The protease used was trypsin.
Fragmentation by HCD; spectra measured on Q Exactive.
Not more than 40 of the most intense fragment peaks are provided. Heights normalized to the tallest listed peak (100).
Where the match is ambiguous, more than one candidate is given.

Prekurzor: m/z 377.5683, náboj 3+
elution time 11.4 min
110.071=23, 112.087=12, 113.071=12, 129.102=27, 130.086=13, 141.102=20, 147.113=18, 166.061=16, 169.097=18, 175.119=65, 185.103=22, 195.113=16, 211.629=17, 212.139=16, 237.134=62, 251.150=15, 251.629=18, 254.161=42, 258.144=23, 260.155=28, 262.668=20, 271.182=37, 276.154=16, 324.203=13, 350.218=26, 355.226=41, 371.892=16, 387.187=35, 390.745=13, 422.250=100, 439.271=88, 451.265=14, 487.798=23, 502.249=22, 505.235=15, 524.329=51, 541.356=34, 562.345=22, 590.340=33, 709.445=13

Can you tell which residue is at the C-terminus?
That is arginine (R).

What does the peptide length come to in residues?
Residue count: 10.

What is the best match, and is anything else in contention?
{"PRPAPAPIRR": 0.99}

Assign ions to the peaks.
112.087 = imm R-17, 141.102 = internal PA-28, 169.097 = internal PA, 175.119 = y(1), 211.629 = b(4)(2+), 237.134 = b(2)-17, 251.150 = b(5)-18(2+), 254.161 = b(2), 260.155 = b(5)(2+), 262.668 = y(4)-17(2+), 271.182 = y(4)(2+), 355.226 = y(6)(2+), 371.892 = p-17(3+), 390.745 = y(7)(2+), 422.250 = b(4), 439.271 = y(8)(2+), 524.329 = y(4)-17, 541.356 = y(4), 562.345 = a(6), 590.340 = b(6), 709.445 = y(6)